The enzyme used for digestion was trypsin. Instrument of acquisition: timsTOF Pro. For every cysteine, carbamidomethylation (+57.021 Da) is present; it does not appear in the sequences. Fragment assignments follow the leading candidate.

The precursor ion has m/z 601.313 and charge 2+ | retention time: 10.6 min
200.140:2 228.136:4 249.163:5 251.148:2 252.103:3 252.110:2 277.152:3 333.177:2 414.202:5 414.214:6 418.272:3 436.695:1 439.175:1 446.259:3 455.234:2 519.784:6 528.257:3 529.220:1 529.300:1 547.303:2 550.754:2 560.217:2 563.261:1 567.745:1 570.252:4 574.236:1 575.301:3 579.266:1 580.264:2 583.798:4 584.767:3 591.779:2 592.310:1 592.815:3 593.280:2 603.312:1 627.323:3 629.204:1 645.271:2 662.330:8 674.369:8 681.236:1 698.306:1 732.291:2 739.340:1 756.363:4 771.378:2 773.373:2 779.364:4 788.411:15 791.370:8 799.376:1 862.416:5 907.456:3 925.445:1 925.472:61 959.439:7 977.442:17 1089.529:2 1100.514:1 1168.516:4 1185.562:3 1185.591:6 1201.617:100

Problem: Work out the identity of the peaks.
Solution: 1201.617 [p], 925.472 [y8], 788.411 [y7], 674.369 [y6], 519.784 [y9(2+)], 414.214 [b3], 249.163 [a2], 756.363 [b6], 277.152 [b2], 627.323 [b5], 907.456 [y8-18], 575.301 [y5], 446.259 [y4], 528.257 [b4], 333.177 [y3], 771.378 [y7-17], 592.310 [p-18(2+)], 739.340 [b6-17]

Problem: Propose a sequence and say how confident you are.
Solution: YLHNVELGEK
Estimated confidence: 99%

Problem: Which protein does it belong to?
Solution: ISWI chromatin-remodeling complex ATPase ISW2 (ISW2, Q08773), residues 946 to 955.